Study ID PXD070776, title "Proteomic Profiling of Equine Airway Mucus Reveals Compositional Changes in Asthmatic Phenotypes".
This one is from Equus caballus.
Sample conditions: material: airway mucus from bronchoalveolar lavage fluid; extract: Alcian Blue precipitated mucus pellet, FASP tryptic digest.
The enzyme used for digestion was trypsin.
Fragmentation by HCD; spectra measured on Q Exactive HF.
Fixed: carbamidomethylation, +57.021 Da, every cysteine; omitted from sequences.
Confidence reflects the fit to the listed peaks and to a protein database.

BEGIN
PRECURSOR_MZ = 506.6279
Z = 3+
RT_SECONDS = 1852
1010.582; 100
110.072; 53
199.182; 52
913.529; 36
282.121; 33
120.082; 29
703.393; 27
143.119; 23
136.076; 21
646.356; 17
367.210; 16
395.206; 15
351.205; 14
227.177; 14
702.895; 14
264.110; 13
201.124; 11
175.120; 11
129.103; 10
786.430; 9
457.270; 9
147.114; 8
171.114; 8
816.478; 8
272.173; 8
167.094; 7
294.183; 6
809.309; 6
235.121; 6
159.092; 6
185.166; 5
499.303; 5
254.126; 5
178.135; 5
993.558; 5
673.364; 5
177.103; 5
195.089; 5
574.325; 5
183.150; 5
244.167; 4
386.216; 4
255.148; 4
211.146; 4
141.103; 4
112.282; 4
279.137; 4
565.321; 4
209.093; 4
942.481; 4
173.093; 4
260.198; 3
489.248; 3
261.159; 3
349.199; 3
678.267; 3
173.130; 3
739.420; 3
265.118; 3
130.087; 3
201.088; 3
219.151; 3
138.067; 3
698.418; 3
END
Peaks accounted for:
y9: 1010.582
immonium H: 110.072
a2: 199.182
y8: 913.529
SGH internal: 282.121
immonium F: 120.082
y6: 703.393
LG-CO internal: 143.119
y12++: 646.356
LSGH internal: 395.206
b2: 227.177
y13++: 702.895
SGH-H2O internal: 264.110
LS internal: 201.124
y1: 175.120
y8++: 457.270
LG internal: 171.114
y7: 816.478
y2: 272.173
GH-CO internal: 167.094
HP internal: 235.121
y4: 499.303
y9-NH3: 993.558
GH internal: 195.089
y10++: 574.325
PL-CO internal: 183.150
y3: 386.216
y2-NH3: 255.148
PL internal: 211.146
FL internal: 261.159
LS-CO internal: 173.130
Candidate: ILSGHPPLGFLNPR [0.99]
PTMs: none; Formula: C71H112N20O17; Calculated mass: 1516.8514 Da; Precursor error: +6.9 ppm; Matched intensity: 74%; Bonds covered: 11 of 13; Precursor neutral mass: 1516.862 Da; Order not shown by the fragments: S3-G4, G9-F10